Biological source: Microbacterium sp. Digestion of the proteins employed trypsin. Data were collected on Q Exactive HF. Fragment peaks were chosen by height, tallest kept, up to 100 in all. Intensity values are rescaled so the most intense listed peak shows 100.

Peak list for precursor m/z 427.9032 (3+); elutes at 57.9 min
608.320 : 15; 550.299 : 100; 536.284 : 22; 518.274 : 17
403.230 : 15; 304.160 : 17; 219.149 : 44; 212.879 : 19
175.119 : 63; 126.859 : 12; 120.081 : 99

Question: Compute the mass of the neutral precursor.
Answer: 1280.688 Da, obtained as 3 × (m/z − 1.00728).

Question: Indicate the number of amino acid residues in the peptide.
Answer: Length: 11 residues.

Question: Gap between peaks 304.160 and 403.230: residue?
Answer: It works out to 99.070, which fits valine (V) (residue mass 99.068).

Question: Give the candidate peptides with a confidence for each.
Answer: VAHLDPVFVER
Posterior probability: 99%
Other candidates: none in contention

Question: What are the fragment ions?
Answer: {"120.081": "imm F", "175.119": "y(1)", "304.160": "y(2)", "403.230": "y(3)", "518.274": "b(5)-H2O", "536.284": "b(5)", "550.299": "y(4)"}

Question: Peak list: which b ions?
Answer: b5.

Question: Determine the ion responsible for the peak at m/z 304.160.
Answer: That's y(2) at m/z 304.160, in other words the last 2 residues (ER), charge 1+.

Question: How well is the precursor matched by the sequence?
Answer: A theoretical m/z of 427.9032 puts the error at 0.0 ppm.